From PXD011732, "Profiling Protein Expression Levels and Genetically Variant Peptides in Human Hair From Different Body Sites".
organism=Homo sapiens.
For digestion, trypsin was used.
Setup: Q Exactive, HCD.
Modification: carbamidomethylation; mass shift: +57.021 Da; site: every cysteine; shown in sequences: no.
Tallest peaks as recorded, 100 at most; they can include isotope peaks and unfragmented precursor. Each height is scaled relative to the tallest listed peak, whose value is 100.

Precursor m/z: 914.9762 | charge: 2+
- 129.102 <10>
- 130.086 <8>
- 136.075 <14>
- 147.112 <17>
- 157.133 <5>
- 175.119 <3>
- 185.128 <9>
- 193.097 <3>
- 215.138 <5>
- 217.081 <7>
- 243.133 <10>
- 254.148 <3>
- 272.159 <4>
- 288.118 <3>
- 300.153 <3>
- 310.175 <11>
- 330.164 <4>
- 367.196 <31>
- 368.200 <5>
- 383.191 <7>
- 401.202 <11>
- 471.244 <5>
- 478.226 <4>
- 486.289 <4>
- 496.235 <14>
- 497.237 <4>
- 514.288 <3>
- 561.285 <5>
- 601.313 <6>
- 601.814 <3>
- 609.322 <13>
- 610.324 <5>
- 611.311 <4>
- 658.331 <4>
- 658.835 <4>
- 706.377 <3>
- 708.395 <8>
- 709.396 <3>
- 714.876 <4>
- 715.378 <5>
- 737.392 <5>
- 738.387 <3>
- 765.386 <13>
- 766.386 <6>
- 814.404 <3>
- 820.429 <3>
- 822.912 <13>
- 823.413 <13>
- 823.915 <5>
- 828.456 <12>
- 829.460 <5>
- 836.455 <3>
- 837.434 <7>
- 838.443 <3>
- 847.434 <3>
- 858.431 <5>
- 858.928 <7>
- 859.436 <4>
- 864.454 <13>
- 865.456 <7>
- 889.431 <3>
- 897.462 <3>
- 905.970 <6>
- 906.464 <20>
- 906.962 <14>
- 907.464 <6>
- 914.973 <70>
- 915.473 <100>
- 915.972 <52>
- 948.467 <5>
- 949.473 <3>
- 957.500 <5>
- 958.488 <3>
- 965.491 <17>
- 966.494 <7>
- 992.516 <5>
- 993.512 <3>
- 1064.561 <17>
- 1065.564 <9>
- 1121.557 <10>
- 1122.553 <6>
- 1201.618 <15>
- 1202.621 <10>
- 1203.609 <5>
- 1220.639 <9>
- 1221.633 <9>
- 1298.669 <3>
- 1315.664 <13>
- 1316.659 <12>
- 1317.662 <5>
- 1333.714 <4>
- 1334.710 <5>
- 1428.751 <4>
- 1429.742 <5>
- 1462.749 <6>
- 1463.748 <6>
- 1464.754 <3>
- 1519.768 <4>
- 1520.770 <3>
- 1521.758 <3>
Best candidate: LASELNHVQEVLEGYK
ID confidence: 99%
PTMs: none
Calculated monoisotopic mass: 1827.9367 Da
Explained intensity: 91%
Bonds covered: 15 of 15
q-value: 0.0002
Precursor neutral mass: 1827.938 Da
Residues the ladder does not order: none
Fragment annotation:
147.112: y1
310.175: y2
367.196: y3
496.235: y4
609.322: y5
708.395: y6
837.434: y7
965.491: y8
1064.561: y9
1201.618: y10
601.313: y10^2+
1315.664: y11
658.331: y11^2+
1428.751: y12
714.876: y12^2+
822.912: y14^2+
858.431: y15^2+
185.128: b2
272.159: b3
401.202: b4
514.288: b5
765.386: b7
864.454: b8
992.516: b9
1121.557: b10
561.285: b10^2+
1333.714: b12
1462.749: b13
1519.768: b14
129.102: y1-H2O
130.086: y1-NH3
478.226: y4-H2O
948.467: y8-NH3
814.404: y14-NH3^2+
254.148: b3-H2O
383.191: b4-H2O
847.434: b8-NH3
157.133: a2
486.289: a5
737.392: a7
836.455: a8
905.970: parent-H2O^2+
906.464: parent-NH3^2+
914.973: parent^2+
215.138: internal EL-CO
217.081: internal SE
243.133: internal EL
288.118: internal ASE
300.153: internal LEG
330.164: internal SEL
471.244: internal EVLE
136.075: Y immonium
368.200: y3 M+1
497.237: y4 M+1
601.814: y10^2+ M+1
610.324: y5 M+1
658.835: y11^2+ M+1
709.396: y6 M+1
715.378: y12^2+ M+1
766.386: b7 M+1
823.413: y14^2+ M+1
823.915: y14^2+ M+2
838.443: y7 M+1
858.928: y15^2+ M+1
859.436: y15^2+ M+2
865.456: b8 M+1
906.962: parent-NH3^2+ M+1
907.464: parent-NH3^2+ M+2
915.473: parent^2+ M+1
915.972: parent^2+ M+2
949.473: y8-NH3 M+1
966.494: y8 M+1
993.512: b9 M+1
1065.564: y9 M+1
1122.553: b10 M+1
1202.621: y10 M+1
1316.659: y11 M+1
1317.662: y11 M+2
1334.710: b12 M+1
1429.742: y12 M+1
1463.748: b13 M+1
1464.754: b13 M+2
1520.770: b14 M+1